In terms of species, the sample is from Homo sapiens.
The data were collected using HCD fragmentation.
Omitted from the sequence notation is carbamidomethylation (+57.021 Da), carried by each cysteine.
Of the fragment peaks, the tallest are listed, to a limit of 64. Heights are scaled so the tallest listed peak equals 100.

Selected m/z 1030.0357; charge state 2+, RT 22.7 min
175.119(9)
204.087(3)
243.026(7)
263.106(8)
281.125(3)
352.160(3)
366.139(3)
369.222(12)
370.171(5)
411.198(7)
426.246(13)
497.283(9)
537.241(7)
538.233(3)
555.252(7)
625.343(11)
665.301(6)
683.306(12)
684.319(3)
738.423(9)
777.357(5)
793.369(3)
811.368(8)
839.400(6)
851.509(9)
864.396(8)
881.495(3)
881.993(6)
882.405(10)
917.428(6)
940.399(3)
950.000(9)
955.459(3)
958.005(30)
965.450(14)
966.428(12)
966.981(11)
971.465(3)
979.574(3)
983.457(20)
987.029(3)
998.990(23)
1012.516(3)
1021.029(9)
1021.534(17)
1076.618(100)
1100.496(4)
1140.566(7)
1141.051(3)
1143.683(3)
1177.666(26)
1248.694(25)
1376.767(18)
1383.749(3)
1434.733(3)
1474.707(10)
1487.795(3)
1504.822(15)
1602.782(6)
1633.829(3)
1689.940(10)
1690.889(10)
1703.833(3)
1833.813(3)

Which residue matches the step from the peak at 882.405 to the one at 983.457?
The distance between the peaks is 101.052, which fits the residue mass of threonine (T), 101.048.

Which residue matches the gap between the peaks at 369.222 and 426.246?
Here the gap is 57.024, a match for glycine (G) with its residue mass of 57.021.

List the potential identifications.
{"SGPGAGQQQATPGALLQAGPPR": "99%"}

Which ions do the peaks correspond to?
m/z 175.119: y1
m/z 369.222: y3
m/z 426.246: y4
m/z 497.283: y5
m/z 625.343: y6
m/z 738.423: y7
m/z 851.509: y8
m/z 979.574: y10
m/z 1076.618: y11
m/z 1177.666: y12
m/z 1248.694: y13
m/z 1376.767: y14
m/z 1504.822: y15
m/z 958.005: y20(2+)
m/z 370.171: b5
m/z 555.252: b7
m/z 683.306: b8
m/z 811.368: b9
m/z 882.405: b10
m/z 983.457: b11
m/z 1434.733: b16
m/z 1633.829: b18
m/z 1487.795: y15-17
m/z 281.125: b4-18
m/z 352.160: b5-18
m/z 537.241: b7-18
m/z 665.301: b8-18
m/z 864.396: b10-18
m/z 965.450: b11-18
m/z 966.428: b11-17
m/z 955.459: a11
m/z 1021.029: parent-18(2+)
m/z 1021.534: parent-17(2+)
m/z 411.198: PGAGQ internal

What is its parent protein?
U5 small nuclear ribonucleoprotein 40 kDa protein (SNRNP40, Q96DI7), residues 30 to 51.

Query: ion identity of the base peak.
m/z 1076.618 corresponds to y11, i.e. the last 11 residues (PGALLQAGPPR), charge 1+.